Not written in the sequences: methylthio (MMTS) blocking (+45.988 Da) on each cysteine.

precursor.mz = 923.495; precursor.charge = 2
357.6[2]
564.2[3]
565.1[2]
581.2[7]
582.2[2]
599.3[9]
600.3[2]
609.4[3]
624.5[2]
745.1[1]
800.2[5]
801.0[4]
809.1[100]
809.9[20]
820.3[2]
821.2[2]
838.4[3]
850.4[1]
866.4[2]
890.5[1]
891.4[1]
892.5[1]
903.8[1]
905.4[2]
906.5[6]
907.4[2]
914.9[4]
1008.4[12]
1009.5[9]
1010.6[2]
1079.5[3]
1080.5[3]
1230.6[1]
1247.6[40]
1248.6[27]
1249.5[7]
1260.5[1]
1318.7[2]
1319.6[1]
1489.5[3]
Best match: NDPNSAPAAPVQQAKPLK
Probability correct: 0.90
Competing matches: none close
Mods: none
Elemental formula: C80H132N24O26
Theoretical neutral mass: 1844.9745 Da
Matched intensity: 73%
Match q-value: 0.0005
Protein match: Cuticular protein (BEMITA_LOCUS6404, A0A9P0A697)
Residues: 155-172
Taxon: Bemisia tabaci
Observed mass: 1844.975 Da
Residues whose order the peaks leave open: N1-D2, P3-S5, P7-A8, P10-K15, P16-K18
Fragment assignments:
357.6[2] "n/a"
564.2[3] "n/a"
565.1[2] "n/a"
581.2[7] "b6-18"
582.2[2] "n/a"
599.3[9] "b6"
600.3[2] "b6 iso1"
609.4[3] "n/a"
624.5[2] "y12^2"
745.1[1] "n/a"
800.2[5] "n/a"
801.0[4] "n/a"
809.1[100] "y16^2"
809.9[20] "n/a"
820.3[2] "n/a"
821.2[2] "n/a"
838.4[3] "b9"
850.4[1] "n/a"
866.4[2] "n/a"
890.5[1] "n/a"
891.4[1] "n/a"
892.5[1] "n/a"
903.8[1] "n/a"
905.4[2] "n/a"
906.5[6] "n/a"
907.4[2] "n/a"
914.9[4] "n/a"
1008.4[12] "y9"
1009.5[9] "y9 iso1"
1010.6[2] "n/a"
1079.5[3] "y10"
1080.5[3] "n/a"
1230.6[1] "n/a"
1247.6[40] "y12"
1248.6[27] "y12 iso1"
1249.5[7] "n/a"
1260.5[1] "n/a"
1318.7[2] "y13"
1319.6[1] "y13 iso1"
1489.5[3] "b15"

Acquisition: The analysed material came from Bemisia tabaci. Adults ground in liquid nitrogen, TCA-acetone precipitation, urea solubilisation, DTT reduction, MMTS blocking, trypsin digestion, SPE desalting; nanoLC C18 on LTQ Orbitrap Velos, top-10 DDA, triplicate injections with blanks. Recorded for this sample: material: whole adult insects; medium: cotton seedlings. Peptides were generated by digestion with trypsin. The spectra were recorded on LTQ Orbitrap Velos. Fragments were measured at unit resolution, so match them within 0.5 m/z.